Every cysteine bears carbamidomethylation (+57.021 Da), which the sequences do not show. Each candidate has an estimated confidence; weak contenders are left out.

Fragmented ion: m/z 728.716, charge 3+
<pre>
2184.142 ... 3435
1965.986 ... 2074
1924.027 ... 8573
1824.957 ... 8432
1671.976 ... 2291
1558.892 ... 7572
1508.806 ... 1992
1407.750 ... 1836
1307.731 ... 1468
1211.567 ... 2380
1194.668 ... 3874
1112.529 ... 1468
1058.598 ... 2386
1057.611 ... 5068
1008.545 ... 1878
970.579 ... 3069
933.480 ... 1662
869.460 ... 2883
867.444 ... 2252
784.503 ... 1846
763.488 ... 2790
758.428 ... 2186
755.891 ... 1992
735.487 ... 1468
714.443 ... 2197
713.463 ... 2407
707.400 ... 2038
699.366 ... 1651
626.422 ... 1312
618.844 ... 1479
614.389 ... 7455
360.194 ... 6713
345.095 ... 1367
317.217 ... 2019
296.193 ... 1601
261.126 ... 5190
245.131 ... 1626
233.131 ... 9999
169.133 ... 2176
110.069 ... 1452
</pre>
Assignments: y_3+ = 317.217, y_6+ = 614.389, y_7+ = 713.463, y_8+ = 784.503, y_9+ = 970.579, y_10+ = 1057.611, y_11+ = 1194.668, y_12+ = 1307.731, y_16++ = 869.460, y_17+ = 1824.957, y_18+ = 1924.027, b_2+ = 261.126, b_3+ = 360.194, a_2+ = 233.131, precursor+ = 2184.142, imm(H) = 110.069
First choice: M[Oxidation]LVSSEDVLHSWAVPSLGLK [99%]
Molecular formula: C98H158N24O30S; Theoretical neutral mass: 2183.1296 Da; Explained intensity: 59%; Bonds covered: 11 of 19; Order not shown by the fragments: M1-L2, S5-V8, P15-L17, G18-K20

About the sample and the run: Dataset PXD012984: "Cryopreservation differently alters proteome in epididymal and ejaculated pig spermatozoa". The sample originates from Sus scrofa domesticus. The study compares the proteome of fresh and frozen-thawed boar spermatozoa taken from the cauda epididymis and from the ejaculate of the same boars, which differ in how well they survive freezing. Four sperm sources (fresh and frozen-thawed, epididymal and ejaculated) were quantified by SWATH with three technical replicates each. Sample details: material: spermatozoa. Digestion was done with trypsin. Data were collected on TripleTOF 5600.